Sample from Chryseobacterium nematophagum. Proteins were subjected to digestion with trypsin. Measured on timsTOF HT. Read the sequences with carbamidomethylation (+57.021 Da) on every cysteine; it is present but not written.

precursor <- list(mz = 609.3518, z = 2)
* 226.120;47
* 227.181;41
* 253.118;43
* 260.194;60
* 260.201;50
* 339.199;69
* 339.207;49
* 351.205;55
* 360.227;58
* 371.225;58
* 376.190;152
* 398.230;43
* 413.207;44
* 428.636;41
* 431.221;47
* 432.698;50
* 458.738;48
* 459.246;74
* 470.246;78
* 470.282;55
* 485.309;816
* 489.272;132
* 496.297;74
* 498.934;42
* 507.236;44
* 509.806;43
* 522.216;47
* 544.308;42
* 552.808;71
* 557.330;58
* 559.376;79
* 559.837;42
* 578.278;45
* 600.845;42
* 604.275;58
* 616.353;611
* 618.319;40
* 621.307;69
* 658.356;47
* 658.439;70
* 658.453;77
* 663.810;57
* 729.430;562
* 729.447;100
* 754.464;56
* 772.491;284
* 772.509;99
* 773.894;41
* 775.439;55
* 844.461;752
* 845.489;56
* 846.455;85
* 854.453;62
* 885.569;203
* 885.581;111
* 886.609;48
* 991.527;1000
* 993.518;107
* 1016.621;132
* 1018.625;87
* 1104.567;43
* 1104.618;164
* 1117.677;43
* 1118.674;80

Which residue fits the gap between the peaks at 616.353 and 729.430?
Observed difference: 113.077. Matching residue: leucine or isoleucine (L/I). Residue mass: 113.084.

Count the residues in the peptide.
10 residues.

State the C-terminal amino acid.
Lysine, symbol K.

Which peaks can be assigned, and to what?
260.19 = y2; 485.31 = y4; 616.35 = y5; 729.43 = y6; 844.46 = y7; 991.53 = y8; 1104.62 = y9; 552.81 = y9^2; 489.27 = b4; 371.23 = y3-17; 600.85 = p-17^2; 226.12 = internal PQ; 376.19 = internal LFD; 470.25 = internal LMPQ

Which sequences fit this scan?
LLFDLMPQLK (prob. 99%)
Likely interfering peptide: VTMLNVLSVLK/2 at m/z 608.87, with 658.36 = b6; 658.45 = y6; 772.49 = y7; 885.58 = y8; 1016.62 = y9